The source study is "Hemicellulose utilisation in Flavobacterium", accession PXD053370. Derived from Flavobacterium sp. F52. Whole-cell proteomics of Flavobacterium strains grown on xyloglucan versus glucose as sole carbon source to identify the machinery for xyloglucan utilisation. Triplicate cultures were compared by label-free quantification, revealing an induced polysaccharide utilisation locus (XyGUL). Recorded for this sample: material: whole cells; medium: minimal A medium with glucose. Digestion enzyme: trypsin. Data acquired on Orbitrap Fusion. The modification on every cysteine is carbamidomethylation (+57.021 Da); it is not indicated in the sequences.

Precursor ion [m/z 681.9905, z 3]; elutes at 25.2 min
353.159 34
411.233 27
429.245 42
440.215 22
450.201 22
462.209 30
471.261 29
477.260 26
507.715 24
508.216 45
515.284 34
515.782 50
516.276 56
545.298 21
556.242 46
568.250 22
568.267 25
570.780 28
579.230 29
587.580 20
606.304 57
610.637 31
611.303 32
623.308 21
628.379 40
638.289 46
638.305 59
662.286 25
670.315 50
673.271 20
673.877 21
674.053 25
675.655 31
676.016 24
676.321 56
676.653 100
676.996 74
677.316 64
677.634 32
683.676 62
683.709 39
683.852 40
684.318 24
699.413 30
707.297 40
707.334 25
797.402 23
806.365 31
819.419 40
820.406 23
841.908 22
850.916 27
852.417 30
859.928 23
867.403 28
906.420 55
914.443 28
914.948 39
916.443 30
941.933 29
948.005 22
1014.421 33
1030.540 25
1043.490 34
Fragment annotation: 353.159 = b4; 440.215 = internal-NDPL; 450.201 = b9^2; 477.260 = y4; 507.715 = b10^2; 515.782 = y9^2; 556.242 = b11^2; 638.289 = b7; 676.321 = parent-NH3^3; 676.653 = parent-NH3^3 M+1; 707.334 = y6; 820.406 = y7; 906.420 = y16-NH3^2; 914.948 = y16^2; 1014.421 = b10; 1030.540 = y9
Peptide call: ASGHVDAFNDPLIDN(+0.98)KDSK
Conf.: 75%